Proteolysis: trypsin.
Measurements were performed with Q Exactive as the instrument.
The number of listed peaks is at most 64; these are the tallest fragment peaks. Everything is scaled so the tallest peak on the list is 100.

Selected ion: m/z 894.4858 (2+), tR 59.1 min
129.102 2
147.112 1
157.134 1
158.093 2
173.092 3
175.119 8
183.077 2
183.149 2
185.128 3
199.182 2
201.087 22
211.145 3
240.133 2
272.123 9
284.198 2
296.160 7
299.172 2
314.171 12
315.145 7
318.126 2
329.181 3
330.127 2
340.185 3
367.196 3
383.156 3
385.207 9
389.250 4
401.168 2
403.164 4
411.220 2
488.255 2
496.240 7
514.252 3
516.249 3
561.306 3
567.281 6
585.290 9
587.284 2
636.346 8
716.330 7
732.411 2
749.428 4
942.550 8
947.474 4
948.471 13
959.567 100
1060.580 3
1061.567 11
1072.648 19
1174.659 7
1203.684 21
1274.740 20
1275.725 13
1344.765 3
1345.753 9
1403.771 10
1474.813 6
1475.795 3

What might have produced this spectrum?
EALAEAMIPLIGQLYR
Reliability: 99%

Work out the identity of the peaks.
175.119 -> y1 +R | 636.346 -> y5 | 749.428 -> y6 +I | 959.567 -> y8 +PL | 1072.648 -> y9 +I | 1203.684 -> y10 +M | 1274.740 -> y11 +A | 1403.771 -> y12 +E | 1474.813 -> y13 +A | 201.087 -> b2 +EA | 314.171 -> b3 +L | 385.207 -> b4 +A | 514.252 -> b5 +E | 585.290 -> b6 +A | 716.330 -> b7 +M | 158.093 -> y1-NH3 | 732.411 -> y6-NH3 | 942.550 -> y8-NH3 | 183.077 -> b2-H2O | 296.160 -> b3-H2O | 367.196 -> b4-H2O | 496.240 -> b5-H2O | 567.281 -> b6-H2O | 173.092 -> a2 | 157.134 -> internal AL-CO | 183.149 -> internal IP-CO | 185.128 -> internal AL | 211.145 -> internal IP | 272.123 -> internal AEA | 284.198 -> internal LIG | 299.172 -> internal IGQ | 403.164 -> internal AEAM

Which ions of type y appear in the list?
y1, y5, y6, y8, y9, y10, y11, y12 and y13.